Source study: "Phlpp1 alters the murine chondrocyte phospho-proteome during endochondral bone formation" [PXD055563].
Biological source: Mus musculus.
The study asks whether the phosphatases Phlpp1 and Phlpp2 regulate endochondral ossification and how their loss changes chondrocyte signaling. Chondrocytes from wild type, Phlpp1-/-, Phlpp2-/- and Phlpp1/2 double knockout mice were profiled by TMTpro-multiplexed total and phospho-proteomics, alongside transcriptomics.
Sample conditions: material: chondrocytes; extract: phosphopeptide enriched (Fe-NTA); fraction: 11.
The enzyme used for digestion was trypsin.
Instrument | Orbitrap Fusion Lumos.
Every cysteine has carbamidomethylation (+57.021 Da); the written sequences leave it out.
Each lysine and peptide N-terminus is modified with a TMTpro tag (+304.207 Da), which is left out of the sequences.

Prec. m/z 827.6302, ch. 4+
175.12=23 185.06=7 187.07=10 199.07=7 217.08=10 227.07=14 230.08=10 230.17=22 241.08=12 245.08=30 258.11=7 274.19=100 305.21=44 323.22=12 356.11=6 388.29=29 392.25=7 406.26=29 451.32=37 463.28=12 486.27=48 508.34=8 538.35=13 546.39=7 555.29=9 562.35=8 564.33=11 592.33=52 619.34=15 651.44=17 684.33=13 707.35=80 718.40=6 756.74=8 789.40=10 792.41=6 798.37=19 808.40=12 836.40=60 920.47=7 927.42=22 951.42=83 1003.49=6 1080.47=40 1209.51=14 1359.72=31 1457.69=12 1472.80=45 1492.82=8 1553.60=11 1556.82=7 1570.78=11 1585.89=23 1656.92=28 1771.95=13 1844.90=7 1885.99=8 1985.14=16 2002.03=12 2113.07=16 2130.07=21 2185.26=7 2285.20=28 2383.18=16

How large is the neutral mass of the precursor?
Computed: 3306.492 Da. Method: (m/z − 1.00728) × 4.

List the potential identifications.
TGEDEDEEDNDALLKENES[+79.9663]PDVR (prob. 99%)

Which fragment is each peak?
175.12: y1
274.19: y2
486.27: y4
1457.69: y9
1570.78: y10
406.26: b1
463.28: b2
592.33: b3
707.35: b4
836.40: b5
951.42: b6
1080.47: b7
1209.51: b8
1553.60: b11
555.29: y5-H3PO4
684.33: y6-H3PO4
798.37: y7-H3PO4
927.42: y8-H3PO4
1359.72: y9-H3PO4
1472.80: y10-H3PO4
1585.89: y11-H3PO4
1656.92: y12-H3PO4
1771.95: y13-H3PO4
1885.99: y14-H3PO4
2130.07: y16-H3PO4
564.33: a3
808.40: a5
187.07: internal-GE
217.08: internal-ED-CO
227.07: internal-ED-H2O
230.08: internal-DN
245.08: internal-ED
546.39: internal-LK
562.35: internal-KE
305.21: cleaved tag

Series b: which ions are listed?
b1, b2, b3, b4, b5, b6, b7, b8 and b11.

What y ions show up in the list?
y1, y2, y4, y9 and y10.

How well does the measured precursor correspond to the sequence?
The calculated value is m/z 827.6300, and the resulting error is +0.2 ppm.